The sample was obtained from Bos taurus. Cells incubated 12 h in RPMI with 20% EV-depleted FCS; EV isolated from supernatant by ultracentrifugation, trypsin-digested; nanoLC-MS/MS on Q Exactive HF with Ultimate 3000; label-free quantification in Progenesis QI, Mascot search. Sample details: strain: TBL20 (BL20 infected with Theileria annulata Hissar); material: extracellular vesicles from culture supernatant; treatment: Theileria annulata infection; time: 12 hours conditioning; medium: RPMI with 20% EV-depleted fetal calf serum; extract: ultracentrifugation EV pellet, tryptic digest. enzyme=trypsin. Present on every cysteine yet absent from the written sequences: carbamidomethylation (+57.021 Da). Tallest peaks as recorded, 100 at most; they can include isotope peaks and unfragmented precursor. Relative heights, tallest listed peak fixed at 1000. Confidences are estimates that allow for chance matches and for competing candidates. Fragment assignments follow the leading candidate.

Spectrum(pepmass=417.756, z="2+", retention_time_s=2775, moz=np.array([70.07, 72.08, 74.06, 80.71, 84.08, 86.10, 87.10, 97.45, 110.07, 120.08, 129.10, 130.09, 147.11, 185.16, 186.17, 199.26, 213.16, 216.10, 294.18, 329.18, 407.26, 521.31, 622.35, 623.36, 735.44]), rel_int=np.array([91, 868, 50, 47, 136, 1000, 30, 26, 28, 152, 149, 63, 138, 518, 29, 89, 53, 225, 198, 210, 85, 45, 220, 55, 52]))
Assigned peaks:
y1 +K 147.11
y2 +F 294.18
y3 +L 407.26
y4 +N 521.31
y5 +T 622.35
y6 +I 735.44
b2 +VI 213.16
y1-H2O 129.10
y1-NH3 130.09
a2 185.16
internal TN 216.10
internal ITN 329.18
imm. V 72.08
imm. T 74.06
imm. K-NH3 84.08
imm. L/I 86.10
imm. F 120.08
imm. L/I isotope 87.10
a2 isotope 186.17
y5 isotope 623.36
Suggested sequence: VITNLFK
Certainty: very high, 99%
Formula: C40H67N9O10
Calculated mass: 833.5011 Da
Intensity explained: 94%
Cleavages seen: 6 of 6
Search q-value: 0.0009
Taxon: Bos taurus
Specificity: one end was not made by the enzyme